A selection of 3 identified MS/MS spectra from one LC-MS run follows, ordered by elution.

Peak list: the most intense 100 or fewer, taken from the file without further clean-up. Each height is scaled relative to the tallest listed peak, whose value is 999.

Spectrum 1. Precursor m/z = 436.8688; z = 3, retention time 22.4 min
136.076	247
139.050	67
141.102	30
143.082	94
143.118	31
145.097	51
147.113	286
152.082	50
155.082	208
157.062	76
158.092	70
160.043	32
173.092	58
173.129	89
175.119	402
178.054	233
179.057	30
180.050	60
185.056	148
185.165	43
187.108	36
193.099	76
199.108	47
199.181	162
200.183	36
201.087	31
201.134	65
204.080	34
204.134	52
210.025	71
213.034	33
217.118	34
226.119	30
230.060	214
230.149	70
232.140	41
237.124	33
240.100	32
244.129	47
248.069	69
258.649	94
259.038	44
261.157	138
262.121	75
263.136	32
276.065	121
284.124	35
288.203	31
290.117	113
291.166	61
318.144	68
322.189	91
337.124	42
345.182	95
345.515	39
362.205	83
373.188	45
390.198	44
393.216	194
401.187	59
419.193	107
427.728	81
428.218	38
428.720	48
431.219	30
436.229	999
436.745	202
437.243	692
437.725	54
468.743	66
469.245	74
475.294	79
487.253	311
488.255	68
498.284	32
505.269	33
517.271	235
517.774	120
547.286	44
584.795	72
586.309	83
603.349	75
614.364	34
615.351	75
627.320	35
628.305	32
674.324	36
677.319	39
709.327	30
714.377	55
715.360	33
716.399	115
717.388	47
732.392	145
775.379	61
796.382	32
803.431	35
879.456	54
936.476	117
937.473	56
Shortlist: {"C[+57.0215]DPGYTKPEGGK": "confident"}
Modifications: carbamidomethylation on C1; Elemental formula: C55H85N15O20S; Intensity explained: 31%; Bonds covered: 10 of 11
Labelled peaks: 147.113 y1, 204.134 y2, 261.157 y3, 390.198 y4, 487.253 y5, 244.129 y5(2+), 615.351 y6, 716.399 y7, 879.456 y8, 936.476 y9, 468.743 y9(2+), 517.271 y10(2+), 345.182 y10(3+), 276.065 b2, 187.108 y2-NH3, 469.245 y5-H2O, 431.219 y8-H2O(2+), 248.069 a2, 284.124 int(PEG), 318.144 int(PGY), 393.216 int(YTK), 419.193 int(PGYT), 547.286 int(PGYTK), 136.076 immonium Y, 345.515 y10(3+) isotope, 488.255 y5 isotope, 517.774 y10(2+) isotope, 937.473 y9 isotope

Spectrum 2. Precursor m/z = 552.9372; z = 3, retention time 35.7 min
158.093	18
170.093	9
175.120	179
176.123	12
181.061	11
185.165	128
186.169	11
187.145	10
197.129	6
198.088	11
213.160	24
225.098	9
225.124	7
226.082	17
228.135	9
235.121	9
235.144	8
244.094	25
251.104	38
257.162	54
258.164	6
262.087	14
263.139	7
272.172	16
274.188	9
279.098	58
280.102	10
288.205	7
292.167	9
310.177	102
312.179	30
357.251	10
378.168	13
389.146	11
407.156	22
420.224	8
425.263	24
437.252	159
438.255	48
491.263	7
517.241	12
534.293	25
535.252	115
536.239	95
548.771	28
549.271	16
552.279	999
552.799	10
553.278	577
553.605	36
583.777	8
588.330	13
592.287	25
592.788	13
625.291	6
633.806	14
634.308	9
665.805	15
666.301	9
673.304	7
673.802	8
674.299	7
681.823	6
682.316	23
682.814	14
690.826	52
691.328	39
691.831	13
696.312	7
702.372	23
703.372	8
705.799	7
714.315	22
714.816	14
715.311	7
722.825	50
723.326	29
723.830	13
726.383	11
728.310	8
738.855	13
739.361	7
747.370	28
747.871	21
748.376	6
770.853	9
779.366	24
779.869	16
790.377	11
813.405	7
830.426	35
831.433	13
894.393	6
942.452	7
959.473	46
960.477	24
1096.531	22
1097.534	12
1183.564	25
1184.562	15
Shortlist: {"VLNM[+15.9949]SHEQNYLHR": "confident"}
Modifications: oxidation on M4; Elemental formula: C70H109N23O22S; Intensity explained: 33%; Bonds covered: 12 of 12
Labelled peaks: 175.120 y1, 312.179 y2, 425.263 y3, 588.330 y4, 702.372 y5, 830.426 y6, 959.473 y7, 1096.531 y8, 548.771 y8(2+), 1183.564 y9, 592.287 y9(2+), 665.805 y10(2+), 722.825 y11(2+), 779.366 y12(2+), 213.160 b2, 158.093 y1-NH3, 813.405 y6-NH3, 942.452 y7-NH3, 583.777 y9-NH3(2+), 633.806 y10-CH4SO(2+), 690.826 y11-CH4SO(2+), 714.315 y11-NH3(2+), 747.370 y12-CH4SO(2+), 770.853 y12-NH3(2+), 310.177 b3-NH3, 185.165 a2, 225.098 int(SH), 228.135 int(LN), 262.087 int(NM[+15.9949]), 176.123 y1 isotope, 186.169 a2 isotope, 549.271 y8(2+) isotope, 592.788 y9(2+) isotope, 634.308 y10-CH4SO(2+) isotope, 666.301 y10(2+) isotope, 691.328 y11-CH4SO(2+) isotope, 691.831 y11-CH4SO(2+) 2nd isotope, 703.372 y5 isotope, 714.816 y11-NH3(2+) isotope, 723.326 y11(2+) isotope, 723.830 y11(2+) 2nd isotope, 747.871 y12-CH4SO(2+) isotope, 748.376 y12-CH4SO(2+) 2nd isotope, 779.869 y12(2+) isotope, 831.433 y6 isotope, 960.477 y7 isotope, 1097.534 y8 isotope, 1184.562 y9 isotope

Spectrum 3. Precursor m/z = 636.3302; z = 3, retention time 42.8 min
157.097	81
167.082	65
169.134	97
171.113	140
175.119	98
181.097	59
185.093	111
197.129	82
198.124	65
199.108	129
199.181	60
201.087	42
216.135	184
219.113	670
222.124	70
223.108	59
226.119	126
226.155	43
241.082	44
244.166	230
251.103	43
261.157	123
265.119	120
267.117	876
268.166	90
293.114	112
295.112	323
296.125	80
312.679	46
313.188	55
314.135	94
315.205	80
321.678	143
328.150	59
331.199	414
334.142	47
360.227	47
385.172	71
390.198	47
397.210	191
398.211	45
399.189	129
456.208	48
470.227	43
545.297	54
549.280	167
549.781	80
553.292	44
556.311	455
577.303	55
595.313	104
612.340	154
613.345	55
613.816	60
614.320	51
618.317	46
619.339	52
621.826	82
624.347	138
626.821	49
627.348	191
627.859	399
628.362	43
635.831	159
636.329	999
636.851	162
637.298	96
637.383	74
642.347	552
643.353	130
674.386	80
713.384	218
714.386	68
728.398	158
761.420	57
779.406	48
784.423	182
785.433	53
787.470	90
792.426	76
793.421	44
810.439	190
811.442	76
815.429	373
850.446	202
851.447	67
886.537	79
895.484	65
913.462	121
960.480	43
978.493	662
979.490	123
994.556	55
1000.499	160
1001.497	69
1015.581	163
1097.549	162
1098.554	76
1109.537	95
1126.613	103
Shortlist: {"SKPVAEPTPSEAAPTEAPK": "confident"}
Modifications: none; Elemental formula: C83H135N21O30; Intensity explained: 39%; Bonds covered: 12 of 18
Labelled peaks: 244.166 y2, 315.205 y3, 545.297 y5, 642.347 y6, 321.678 y6(2+), 713.384 y7, 784.423 y8, 913.462 y9, 1000.499 y10, 1097.549 y11, 549.280 y11(2+), 216.135 b2, 313.188 b3, 157.097 b3(2+), 612.340 b6, 810.439 b8, 226.155 y2-H2O, 198.124 b2-H2O, 199.108 b2-NH3, 595.313 b6-NH3, 792.426 b8-H2O, 397.210 b8-NH3(2+), 636.329 precursor(3+), 268.166 int(PVA), 296.125 int(PSE-H2O), 314.135 int(PSE), 328.150 int(EPT), 385.172 int(PSEA), 399.189 int(AEPT), 456.208 int(PSEAA), 549.781 y11(2+) isotope, 613.345 b6 isotope, 643.353 y6 isotope, 714.386 y7 isotope, 785.433 y8 isotope, 811.442 b8 isotope, 1001.497 y10 isotope, 1098.554 y11 isotope

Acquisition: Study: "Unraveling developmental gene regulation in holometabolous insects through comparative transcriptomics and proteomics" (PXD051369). Sample organism: Bombyx mori. Conditions of this sample: material: whole animal; time: pupa, day 3 post-pupation; stage: pupa. Proteolysis was carried out with trypsin. Acquisition: HCD on Orbitrap Exploris 480.